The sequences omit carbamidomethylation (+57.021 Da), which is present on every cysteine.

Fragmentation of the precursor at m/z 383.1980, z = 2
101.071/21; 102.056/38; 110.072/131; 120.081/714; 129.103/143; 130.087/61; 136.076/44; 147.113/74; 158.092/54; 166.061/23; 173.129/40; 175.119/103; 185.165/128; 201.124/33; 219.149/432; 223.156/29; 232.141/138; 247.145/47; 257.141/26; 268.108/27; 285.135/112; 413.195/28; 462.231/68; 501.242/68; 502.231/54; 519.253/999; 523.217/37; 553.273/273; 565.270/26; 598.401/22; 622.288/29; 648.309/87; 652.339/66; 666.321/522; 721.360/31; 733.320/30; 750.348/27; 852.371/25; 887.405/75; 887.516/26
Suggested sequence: VFGTEGR
Estimated confidence: 99%
Mods: none | Intensity explained: 68% | From protein: Uncharacterized protein (Tb11.03.0530, Q387J6) | Order taken from the database: T4-E5
Marked peaks:
101.071/21 = ?; 102.056/38 = imm. E; 110.072/131 = ?; 120.081/714 = imm. F; 129.103/143 = ?; 130.087/61 = ?; 136.076/44 = ?; 147.113/74 = ?; 158.092/54 = y1-NH3+; 166.061/23 = ?; 173.129/40 = ?; 175.119/103 = y1+; 185.165/128 = ?; 201.124/33 = ?; 219.149/432 = a2+; 223.156/29 = ?; 232.141/138 = y2+; 247.145/47 = b2+; 257.141/26 = ?; 268.108/27 = ?; 285.135/112 = ?; 413.195/28 = ?; 462.231/68 = y4+; 501.242/68 = y5-H2O+; 502.231/54 = y5-NH3+; 519.253/999 = y5+; 523.217/37 = ?; 553.273/273 = ?; 565.270/26 = ?; 598.401/22 = ?; 622.288/29 = ?; 648.309/87 = y6-H2O+; 652.339/66 = ?; 666.321/522 = y6+; 721.360/31 = ?; 733.320/30 = ?; 750.348/27 = ?; 852.371/25 = ?; 887.405/75 = ?; 887.516/26 = ?

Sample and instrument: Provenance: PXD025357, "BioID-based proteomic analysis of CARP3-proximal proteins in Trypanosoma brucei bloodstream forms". Species: Trypanosoma brucei. Protease for the digest: trypsin. Instrument = Q Exactive. Note that fragments of known charge are reported as if singly charged.